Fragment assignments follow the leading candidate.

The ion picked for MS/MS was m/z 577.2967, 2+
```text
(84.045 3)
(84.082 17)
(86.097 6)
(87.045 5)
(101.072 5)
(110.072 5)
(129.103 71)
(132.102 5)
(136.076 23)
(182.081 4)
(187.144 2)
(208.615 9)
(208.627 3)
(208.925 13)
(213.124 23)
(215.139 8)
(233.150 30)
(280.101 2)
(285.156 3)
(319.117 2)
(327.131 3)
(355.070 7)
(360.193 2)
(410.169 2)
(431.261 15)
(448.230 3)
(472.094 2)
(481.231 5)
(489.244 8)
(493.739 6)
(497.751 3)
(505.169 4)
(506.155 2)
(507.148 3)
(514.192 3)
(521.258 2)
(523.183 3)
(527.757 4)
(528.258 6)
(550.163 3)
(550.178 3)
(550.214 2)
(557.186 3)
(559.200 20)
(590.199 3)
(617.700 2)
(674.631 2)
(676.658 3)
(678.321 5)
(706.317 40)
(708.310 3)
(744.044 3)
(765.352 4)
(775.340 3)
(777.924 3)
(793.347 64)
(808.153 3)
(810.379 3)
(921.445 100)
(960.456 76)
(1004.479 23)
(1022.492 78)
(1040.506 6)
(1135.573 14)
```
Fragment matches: y1 +L 132.102; y2 +T 233.150; b3 +RYQ 448.230; b5 +EE 706.317; b6 +S 793.347; b7 +K 921.445; b8 +T 1022.492; y2-H2O 215.139; b6-H2O 775.340; b8-H2O 1004.479; a5 678.321; a6 765.352; int. YQEE 550.214; immonium E-H2O 84.045; immonium K-NH3 84.082; immonium L/I 86.097; immonium Q 101.072; immonium Y 136.076
Top candidate: RYQEESKTL - 99%
Modified residues: none; Chemical formula: C49H80N14O18; Precursor error: +1.2 ppm; Cleavages seen: 5 of 8; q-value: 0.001; Organism: Homo sapiens; Precursor neutral mass: 1152.579 Da; Order taken from the database: R1-Q3

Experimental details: The sample was sourced from Homo sapiens. Sample details: material: lung tumor tissue; clinical group: non-small cell lung carcinoma; extract: MHC class I immunoprecipitation (W6/32), eluted peptides. These are peptides measured without any protease digest. Spectra were acquired on orbitrap.